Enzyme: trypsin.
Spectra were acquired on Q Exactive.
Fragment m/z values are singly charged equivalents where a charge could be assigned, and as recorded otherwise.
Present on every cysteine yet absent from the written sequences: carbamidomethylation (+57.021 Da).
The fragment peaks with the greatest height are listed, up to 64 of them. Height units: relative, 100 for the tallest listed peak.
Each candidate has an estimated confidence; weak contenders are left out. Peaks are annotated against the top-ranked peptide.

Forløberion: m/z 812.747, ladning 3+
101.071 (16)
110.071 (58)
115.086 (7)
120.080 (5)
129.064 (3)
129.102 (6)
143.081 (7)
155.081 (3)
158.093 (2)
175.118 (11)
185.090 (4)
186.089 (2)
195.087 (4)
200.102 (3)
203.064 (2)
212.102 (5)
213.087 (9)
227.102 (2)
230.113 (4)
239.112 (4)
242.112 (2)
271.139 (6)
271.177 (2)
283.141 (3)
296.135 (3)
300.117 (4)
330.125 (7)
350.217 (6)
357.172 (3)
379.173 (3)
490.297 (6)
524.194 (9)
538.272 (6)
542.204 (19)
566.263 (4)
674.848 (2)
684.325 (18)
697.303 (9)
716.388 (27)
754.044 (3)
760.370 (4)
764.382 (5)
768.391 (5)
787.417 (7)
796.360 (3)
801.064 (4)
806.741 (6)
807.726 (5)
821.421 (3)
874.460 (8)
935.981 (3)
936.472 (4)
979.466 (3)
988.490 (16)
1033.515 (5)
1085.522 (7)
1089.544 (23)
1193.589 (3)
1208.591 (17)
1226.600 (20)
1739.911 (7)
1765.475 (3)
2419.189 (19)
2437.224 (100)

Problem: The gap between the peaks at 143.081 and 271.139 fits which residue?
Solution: The separation is 128.058, consistent with glutamine (Q) at residue mass 128.059.

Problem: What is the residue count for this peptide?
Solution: It has 23 residues.

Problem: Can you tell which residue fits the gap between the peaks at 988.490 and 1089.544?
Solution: Gap: 101.054 | Match: threonine (T) | Residue mass: 101.048

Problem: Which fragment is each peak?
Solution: {"y1": 175.118, "y4": 490.297, "y6": 716.388, "y7": 787.417, "y8": 874.460, "y9": 988.490, "y10": 1089.544, "y11": 1226.600, "y14^2": 764.382, "y16": 1739.911, "y17^2": 935.981, "b2": 143.081, "b3": 271.139, "b6": 566.263, "b7": 697.303, "b8": 796.360, "y1-17": 158.093, "y11-18": 1208.591, "b10-17": 979.466, "b12-17": 1193.589, "a2": 115.086, "a6": 538.272, "precursor-18^3": 806.741, "int GH": 195.087, "int AQ": 200.102, "int QT-18": 212.102, "int PE": 227.102, "int QT": 230.113, "int HT": 239.112, "int TGH": 296.135, "Imm-Q": 101.071, "Imm-H": 110.071}

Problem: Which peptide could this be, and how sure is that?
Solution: AAQTGHMVLSTLHTNSAPETLTR
How sure: 0.99
Alternative assignments: -

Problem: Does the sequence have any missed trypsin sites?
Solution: It has none.

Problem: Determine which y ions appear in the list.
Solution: y1, y4, y6, y7, y8, y9, y10, y11, y14, y16 and y17.

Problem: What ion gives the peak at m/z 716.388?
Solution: m/z: 716.388 | Ion: y6 | Description: the last 6 residues (PETLTR), charge 1+

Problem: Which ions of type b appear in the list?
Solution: b2, b3, b6, b7 and b8.